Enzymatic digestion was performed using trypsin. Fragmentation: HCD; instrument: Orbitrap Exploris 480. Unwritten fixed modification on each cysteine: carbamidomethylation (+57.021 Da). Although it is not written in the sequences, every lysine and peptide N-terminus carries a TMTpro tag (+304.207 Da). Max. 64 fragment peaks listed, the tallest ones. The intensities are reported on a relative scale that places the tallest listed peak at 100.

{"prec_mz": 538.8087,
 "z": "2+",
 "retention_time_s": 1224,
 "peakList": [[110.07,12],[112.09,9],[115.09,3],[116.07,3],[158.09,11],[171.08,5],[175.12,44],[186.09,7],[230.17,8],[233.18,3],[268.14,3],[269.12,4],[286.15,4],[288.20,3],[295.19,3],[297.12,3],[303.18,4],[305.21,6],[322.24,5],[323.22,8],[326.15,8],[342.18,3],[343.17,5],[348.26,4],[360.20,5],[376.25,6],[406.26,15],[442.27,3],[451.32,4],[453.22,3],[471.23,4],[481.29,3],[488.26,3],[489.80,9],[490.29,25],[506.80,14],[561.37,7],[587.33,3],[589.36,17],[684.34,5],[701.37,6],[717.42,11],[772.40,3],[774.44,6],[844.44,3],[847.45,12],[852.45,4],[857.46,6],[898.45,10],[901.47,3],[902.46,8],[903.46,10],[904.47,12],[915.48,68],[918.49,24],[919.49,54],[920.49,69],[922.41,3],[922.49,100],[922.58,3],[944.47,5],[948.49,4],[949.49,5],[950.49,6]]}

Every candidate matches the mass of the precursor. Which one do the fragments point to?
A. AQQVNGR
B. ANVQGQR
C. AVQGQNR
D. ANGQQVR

(B)

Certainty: 0.99
Matched peaks:
mz,ion
112.09,imm. R-NH3
158.09,y1-NH3
175.12,y1
286.15,y2-NH3
303.18,y2
305.21,tag ion
342.18,internal NVQ
343.17,y3-NH3
348.26,a1
360.20,y3
376.25,b1
471.23,y4-NH3
488.26,y4
490.29,b2
561.37,a3
587.33,y5
589.36,b3
684.34,y6-NH3
701.37,y6
717.42,b4
774.44,b5